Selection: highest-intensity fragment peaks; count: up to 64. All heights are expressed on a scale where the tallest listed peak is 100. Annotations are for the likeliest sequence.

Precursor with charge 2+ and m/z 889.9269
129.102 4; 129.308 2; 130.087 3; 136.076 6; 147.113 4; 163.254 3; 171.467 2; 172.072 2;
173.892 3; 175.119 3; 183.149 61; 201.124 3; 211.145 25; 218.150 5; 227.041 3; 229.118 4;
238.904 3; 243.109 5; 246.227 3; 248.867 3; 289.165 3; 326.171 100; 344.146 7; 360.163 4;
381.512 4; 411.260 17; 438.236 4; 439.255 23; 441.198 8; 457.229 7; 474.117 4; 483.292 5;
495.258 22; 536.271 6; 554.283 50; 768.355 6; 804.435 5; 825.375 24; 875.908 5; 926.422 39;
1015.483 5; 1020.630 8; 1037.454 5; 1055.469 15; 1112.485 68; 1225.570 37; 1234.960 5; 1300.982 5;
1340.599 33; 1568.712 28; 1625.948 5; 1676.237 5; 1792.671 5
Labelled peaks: 326.171 b3; 1112.485 y12; 183.149 a2; 554.283 b5; 926.422 y10; 1225.570 y13; 1340.599 y14; 1568.712 y16; 211.145 b2; 825.375 y9; 439.255 b4; 495.258 y5; 411.260 a4; 1055.469 y11; 457.229 internal IDLD; 344.146 internal DLD; 136.076 Y immonium; 768.355 y8; 536.271 b5-H2O; 1037.454 y11-H2O; 218.150 y2; 147.113 y1; 229.118 internal ID; 129.102 y1-H2O; 438.236 y4; 201.124 y2-NH3; 130.087 y1-NH3
Proposed sequence: PIDLDLGETGSGEGGYAK
Reliability: almost certain
Also possible: none in contention
Modified residues: none
Elemental formula: C76H119N19O30
Theoretical neutral mass: 1777.8370 Da
Share of listed intensity explained: 85%
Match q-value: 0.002
Source protein: NAD(P) transhydrogenase subunit alpha part 1 (THSYN_28145, A0A2K8UFU4)
Position in protein: 211-228
Species: Candidatus Thiodictyon

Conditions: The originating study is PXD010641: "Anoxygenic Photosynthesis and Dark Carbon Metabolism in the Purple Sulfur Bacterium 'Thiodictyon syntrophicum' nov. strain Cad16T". Species: Candidatus Thiodictyon syntrophicum str. Cad16. Purple sulfur bacterium str. Cad16T cultures were incubated in dialysis bags in the Lake Cadagno chemocline for three months. Samples were taken during day (light) and night (dark) to compare the proteome by label-free quantitative proteomics. Protease for the digest: trypsin. Acquisition: HCD on Q Exactive.